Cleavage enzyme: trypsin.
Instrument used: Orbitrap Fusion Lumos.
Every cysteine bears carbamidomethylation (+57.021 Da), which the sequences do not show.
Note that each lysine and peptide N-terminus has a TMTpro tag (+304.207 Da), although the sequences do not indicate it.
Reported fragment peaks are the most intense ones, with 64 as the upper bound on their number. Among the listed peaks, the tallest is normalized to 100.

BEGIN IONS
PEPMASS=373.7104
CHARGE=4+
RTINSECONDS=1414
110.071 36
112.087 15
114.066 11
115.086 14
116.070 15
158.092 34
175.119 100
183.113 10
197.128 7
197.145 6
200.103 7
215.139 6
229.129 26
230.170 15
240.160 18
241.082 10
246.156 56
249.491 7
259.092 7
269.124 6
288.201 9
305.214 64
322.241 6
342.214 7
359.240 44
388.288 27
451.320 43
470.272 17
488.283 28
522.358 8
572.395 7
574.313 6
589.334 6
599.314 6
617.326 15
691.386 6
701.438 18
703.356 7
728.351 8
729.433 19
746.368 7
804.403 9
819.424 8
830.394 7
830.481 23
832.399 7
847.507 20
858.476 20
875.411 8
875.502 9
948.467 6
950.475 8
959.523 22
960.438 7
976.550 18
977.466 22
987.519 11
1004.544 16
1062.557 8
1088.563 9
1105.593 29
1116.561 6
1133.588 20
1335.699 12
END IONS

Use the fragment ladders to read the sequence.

A precursor at m/z 373.7104 with charge 4+ means a neutral mass of 1490.812 Da.

y ions: C-terminus first, starting mass water plus a proton (19.018):
y1 175.119: +156.101 = R
y2 246.156: +71.037 = A
y3 359.240: +113.084 = L/I
y4 488.283: +129.043 = E
y5 617.326: +129.043 = E
y6 746.368: +129.042 = E
y7 875.411: +129.043 = E
Delta (MH+ - last y): 616.41 = tentatively R + R, after taking off the terminal +304.21

In the b series, reading runs from the N-terminus and begins at a proton (1.007):
b? 875.502: +874.495 = a stretch that the mass alone does not identify
b? 1004.544: +129.042 = E
b? 1133.588: +129.044 = E
Remaining mass between the last b ion and MH+ - H2O: 340.22 = a stretch that the mass alone does not identify

Putting the steps together: [616.41]EEEELAR. This is not a full sequence. Each L may be isoleucine.

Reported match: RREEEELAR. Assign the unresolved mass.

616.41 = (tmtpro)-RR (calculated 616.409)
Whole peptide: calculated 1490.813 Da, measured 1490.812.

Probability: 99%
Annotation:
175.12: y1
246.16: y2
359.24: y3
488.28: y4
617.33: y5
746.37: y6
875.41: y7
249.49: b3³⁺
875.50: b4
1004.54: b5
1133.59: b6
158.09: y1-NH3
229.13: y2-NH3
342.21: y3-NH3
470.27: y4-H2O
599.31: y5-H2O
728.35: y6-H2O
729.43: b3-NH3
858.48: b4-NH3
987.52: b5-NH3
1116.56: b6-NH3
847.51: a4
976.55: a5
1105.59: a6
241.08: internal-EE-H2O
259.09: internal-EE
112.09: imm(R-NH3)
305.21: tag ion